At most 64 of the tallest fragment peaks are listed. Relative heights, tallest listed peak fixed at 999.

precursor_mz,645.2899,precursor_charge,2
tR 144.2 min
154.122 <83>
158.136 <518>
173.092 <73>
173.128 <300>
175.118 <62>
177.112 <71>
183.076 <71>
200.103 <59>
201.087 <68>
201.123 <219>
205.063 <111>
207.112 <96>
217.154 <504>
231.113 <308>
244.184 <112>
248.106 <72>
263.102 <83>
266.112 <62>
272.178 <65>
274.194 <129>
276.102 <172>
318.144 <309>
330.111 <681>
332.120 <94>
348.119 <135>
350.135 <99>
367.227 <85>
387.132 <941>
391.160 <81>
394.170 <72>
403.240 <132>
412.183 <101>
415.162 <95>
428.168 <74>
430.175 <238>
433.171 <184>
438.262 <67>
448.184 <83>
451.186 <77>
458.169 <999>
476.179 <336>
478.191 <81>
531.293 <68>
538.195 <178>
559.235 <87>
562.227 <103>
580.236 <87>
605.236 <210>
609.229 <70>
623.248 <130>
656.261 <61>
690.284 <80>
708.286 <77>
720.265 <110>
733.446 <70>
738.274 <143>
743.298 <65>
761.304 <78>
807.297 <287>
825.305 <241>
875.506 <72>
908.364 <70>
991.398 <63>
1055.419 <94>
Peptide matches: {"EAM(+15.99)GAFDSFTVV": "almost certain, 99%"}
Molecular formula: C57H84N12O20S
Theoretical neutral mass: 1288.5646 Da
Precursor error: +0.5 ppm
Observed mass: 1288.565 Da
Order not fixed by the main ion series: E1-A2, G4-A5, F9-T10
Fragment assignments: 217.154 [y2]; 201.087 [b2]; 348.119 [b3]; 476.179 [b5]; 623.248 [b6]; 738.274 [b7]; 825.305 [b8]; 183.076 [b2-H2O]; 330.111 [b3-H2O]; 387.132 [b4-H2O]; 412.183 [b5-CH4SO]; 458.169 [b5-H2O]; 605.236 [b6-H2O]; 720.265 [b7-H2O]; 761.304 [b8-CH4SO]; 807.297 [b8-H2O]; 1055.419 [b10-H2O]; 173.092 [a2]; 448.184 [a5]; 173.128 [int. TV-CO]; 201.123 [int. TV]; 205.063 [int. M(+15.99)G]; 263.102 [int. FD]; 276.102 [int. AM(+15.99)G]; 332.120 [int. FDS-H2O]; 350.135 [int. FDS]; 391.160 [int. GAFD]

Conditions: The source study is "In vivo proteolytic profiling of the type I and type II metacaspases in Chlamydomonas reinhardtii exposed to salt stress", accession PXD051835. Taxon: Chlamydomonas reinhardtii. Experimental condition: material: cells; extract: N-terminal peptides enriched by strong cation exchange; mix: wild type (light label) and metacaspase mutant (heavy label). The digest was prepared with trypsin. Spectra were acquired by HCD fragmentation; the instrument was Q Exactive HF.